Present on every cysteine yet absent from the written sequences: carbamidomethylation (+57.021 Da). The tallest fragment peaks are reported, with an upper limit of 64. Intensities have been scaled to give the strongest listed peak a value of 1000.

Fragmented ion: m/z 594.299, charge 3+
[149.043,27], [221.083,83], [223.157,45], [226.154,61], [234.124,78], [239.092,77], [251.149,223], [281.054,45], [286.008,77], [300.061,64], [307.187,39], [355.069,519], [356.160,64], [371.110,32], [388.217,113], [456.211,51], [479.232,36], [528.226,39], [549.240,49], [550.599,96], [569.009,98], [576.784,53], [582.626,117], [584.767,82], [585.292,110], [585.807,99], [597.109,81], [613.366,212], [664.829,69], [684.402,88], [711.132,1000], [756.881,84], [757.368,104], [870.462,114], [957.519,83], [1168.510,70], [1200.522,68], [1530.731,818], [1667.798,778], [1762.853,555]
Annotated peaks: 388.22 y4, 613.37 y6, 307.19 y6(2+), 684.40 y7, 870.46 y9, 664.83 y13(2+), 1530.73 y15, 1667.80 y16, 251.15 b2, 456.21 b8(2+), 549.24 b10(2+), 1168.51 b11, 584.77 b11(2+), 757.37 y15-NH3(2+), 223.16 a2, 226.15 int PK
Best hit: LHSDKNESGEAPKPGSK 0.90
Modified residues: none; Molecular formula: C74H121N23O28; Calculated mass: 1779.8751 Da; Share of listed intensity explained: 45%; Source protein: LD15904p (pzg, Q9VP57); Precursor neutral mass: 1779.875 Da

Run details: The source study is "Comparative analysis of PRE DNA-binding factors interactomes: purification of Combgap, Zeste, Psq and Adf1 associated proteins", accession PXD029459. The biological material was derived from Drosophila melanogaster. The sample: strain: S2 cells; material: nuclear extract; extract: immunoprecipitation eluate. The peptides result from digestion with trypsin. Acquisition was done on Orbitrap Fusion Lumos.